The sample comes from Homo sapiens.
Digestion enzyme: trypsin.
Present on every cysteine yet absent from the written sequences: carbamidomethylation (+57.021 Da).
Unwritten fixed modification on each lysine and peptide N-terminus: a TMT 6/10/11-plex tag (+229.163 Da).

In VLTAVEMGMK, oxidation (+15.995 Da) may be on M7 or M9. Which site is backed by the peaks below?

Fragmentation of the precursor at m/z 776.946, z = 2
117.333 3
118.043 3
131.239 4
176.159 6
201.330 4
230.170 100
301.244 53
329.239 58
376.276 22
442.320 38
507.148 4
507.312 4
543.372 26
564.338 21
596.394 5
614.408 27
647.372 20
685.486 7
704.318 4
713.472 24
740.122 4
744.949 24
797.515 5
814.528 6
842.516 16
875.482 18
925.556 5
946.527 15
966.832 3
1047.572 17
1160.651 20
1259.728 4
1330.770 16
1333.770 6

Modification site M7, peptide VLTAVEM[+15.9949]GMK. Looking at y2 at 507.312 and y3 at 564.338, the match is with M7, not with M9.

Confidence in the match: 0.99
Assigned peaks:
376.276 y1
507.312 y2
564.338 y3
329.239 b1
442.320 b2
543.372 b3
614.408 b4
713.472 b5
842.516 b6
647.372 y4-CH4SO
875.482 y6-CH4SO
946.527 y7-CH4SO
1047.572 y8-CH4SO
1160.651 y9-CH4SO
596.394 b4-H2O
925.556 b7-CH4SO
301.244 a1
685.486 a5
814.528 a6
744.949 precursor-CH4SO²⁺
230.170 whole tag